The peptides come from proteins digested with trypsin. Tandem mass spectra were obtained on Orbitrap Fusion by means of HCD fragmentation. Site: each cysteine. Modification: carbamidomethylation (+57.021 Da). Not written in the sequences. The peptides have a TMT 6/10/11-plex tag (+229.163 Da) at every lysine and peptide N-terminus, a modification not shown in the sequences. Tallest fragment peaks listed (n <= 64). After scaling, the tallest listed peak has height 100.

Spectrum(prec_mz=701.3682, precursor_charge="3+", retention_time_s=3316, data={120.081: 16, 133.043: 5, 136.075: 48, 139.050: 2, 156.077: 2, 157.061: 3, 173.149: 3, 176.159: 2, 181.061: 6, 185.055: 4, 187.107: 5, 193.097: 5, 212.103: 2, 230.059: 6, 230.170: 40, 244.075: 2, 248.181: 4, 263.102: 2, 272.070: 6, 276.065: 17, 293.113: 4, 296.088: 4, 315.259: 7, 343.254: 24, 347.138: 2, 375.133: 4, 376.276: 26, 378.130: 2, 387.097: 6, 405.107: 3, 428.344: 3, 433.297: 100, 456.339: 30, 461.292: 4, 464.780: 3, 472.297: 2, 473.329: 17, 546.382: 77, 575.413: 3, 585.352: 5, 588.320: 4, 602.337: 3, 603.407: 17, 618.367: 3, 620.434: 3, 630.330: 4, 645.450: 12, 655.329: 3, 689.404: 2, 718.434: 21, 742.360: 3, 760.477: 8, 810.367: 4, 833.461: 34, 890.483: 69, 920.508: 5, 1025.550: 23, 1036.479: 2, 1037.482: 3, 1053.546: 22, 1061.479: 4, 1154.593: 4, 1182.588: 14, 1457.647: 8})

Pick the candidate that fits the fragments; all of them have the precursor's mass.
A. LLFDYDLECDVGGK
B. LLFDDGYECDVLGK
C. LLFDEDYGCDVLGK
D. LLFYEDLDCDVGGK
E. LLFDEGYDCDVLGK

LLFDDGYECDVLGK, candidate B. Count the b and y ions that match: 6 for A, 15 for B, 12 for C, 5 for D and 12 for E.

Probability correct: 0.99
Interpreted peaks:
- 376.276: y1 +K
- 433.297: y2 +G
- 546.382: y3 +L
- 645.450: y4 +V
- 760.477: y5 +D
- 920.508: y6 +C
- 343.254: b1 +L
- 456.339: b2 +L
- 603.407: b3 +F
- 718.434: b4 +D
- 833.461: b5 +D
- 890.483: b6 +G
- 1053.546: b7 +Y
- 1182.588: b8 +E
- 1457.647: b10 +CD
- 315.259: a1
- 428.344: a2
- 575.413: a3
- 1025.550: a7
- 1154.593: a8
- 263.102: int(FD)
- 276.065: int(CD)
- 293.113: int(YE)
- 375.133: int(CDV)
- 378.130: int(FDD)
- 387.097: int(ECD-18)
- 405.107: int(ECD)
- 120.081: immonium F
- 133.043: immonium C(cam)
- 136.075: immonium Y
- 230.170: intact tag